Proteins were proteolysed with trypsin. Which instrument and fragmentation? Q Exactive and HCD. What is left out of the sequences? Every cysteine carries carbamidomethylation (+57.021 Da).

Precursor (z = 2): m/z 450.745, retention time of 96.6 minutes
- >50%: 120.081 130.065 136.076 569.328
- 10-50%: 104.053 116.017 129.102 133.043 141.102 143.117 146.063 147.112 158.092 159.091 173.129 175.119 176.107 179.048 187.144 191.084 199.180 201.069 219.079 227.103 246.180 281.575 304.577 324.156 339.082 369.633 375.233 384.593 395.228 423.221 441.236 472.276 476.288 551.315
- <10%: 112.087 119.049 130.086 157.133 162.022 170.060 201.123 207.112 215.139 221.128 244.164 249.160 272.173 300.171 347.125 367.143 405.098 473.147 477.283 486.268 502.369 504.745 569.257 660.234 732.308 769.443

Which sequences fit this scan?
MSIPPEVK (prob. 99%)

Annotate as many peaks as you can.
104.053 immonium M
129.102 y1-H2O
130.086 y1-NH3
147.112 y1
191.084 a2
201.069 b2-H2O
219.079 b2
246.180 y2
324.156 internal PPE
395.228 internal SIPP
423.221 internal PPEV
472.276 y4
551.315 y5-H2O
569.328 y5
769.443 y7

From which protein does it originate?
Alpha-1-antitrypsin (SERPINA1, P01009, Homo sapiens), residues 382 to 389.

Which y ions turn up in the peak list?
y1, y2, y4, y5 and y7.

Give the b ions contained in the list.
b2.

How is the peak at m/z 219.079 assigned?
Assignment for m/z 219.079: b2, i.e. the first 2 residues (MS), charge 1+.